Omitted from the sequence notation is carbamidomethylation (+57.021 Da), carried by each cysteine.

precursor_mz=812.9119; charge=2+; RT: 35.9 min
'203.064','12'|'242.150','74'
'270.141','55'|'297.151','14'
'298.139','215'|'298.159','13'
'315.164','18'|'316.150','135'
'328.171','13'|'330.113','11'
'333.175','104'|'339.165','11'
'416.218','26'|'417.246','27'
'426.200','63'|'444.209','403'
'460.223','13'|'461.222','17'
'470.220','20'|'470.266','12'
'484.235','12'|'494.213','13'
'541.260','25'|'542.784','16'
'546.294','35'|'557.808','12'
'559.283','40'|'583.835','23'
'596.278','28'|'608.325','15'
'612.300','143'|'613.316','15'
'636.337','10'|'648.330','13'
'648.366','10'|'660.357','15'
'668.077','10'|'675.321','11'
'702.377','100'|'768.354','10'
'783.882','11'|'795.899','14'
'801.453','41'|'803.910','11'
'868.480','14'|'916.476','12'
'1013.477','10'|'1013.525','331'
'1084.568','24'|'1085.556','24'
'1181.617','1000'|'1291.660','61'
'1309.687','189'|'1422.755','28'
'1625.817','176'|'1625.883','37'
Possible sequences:
  DSLQPAPDVGVEELR (confidence 0.99)
Chemical formula: C69H113N19O26; Precursor mass error: -0.7 ppm; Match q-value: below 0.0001; Species: Caulobacter vibrioides; Observed mass: 1623.809 Da
Peak annotations:
| m/z | ion |
|---|---|
| 203.06 | b2 |
| 242.15 | internal LQ |
| 298.14 | b3-H2O |
| 316.15 | b3 |
| 417.25 | y3 |
| 426.20 | b4-H2O |
| 444.21 | b4 |
| 541.26 | b5 |
| 542.78 | y10^2 |
| 546.29 | y4 |
| 612.30 | b6 |
| 702.38 | y6 |
| 801.45 | y7 |
| 803.91 | parent-H2O^2 |
| 916.48 | y8 |
| 1013.53 | y9 |
| 1084.57 | y10 |
| 1181.62 | y11 |
| 1291.66 | y12-H2O |
| 1309.69 | y12 |
| 1422.76 | y13 |

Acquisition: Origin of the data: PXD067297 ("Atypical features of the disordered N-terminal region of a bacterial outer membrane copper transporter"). Taxonomy: Caulobacter vibrioides NA1000. Experimental condition: strain: NA1000; medium: PYE. Digestion: trypsin. MS/MS acquired on timsTOF Pro.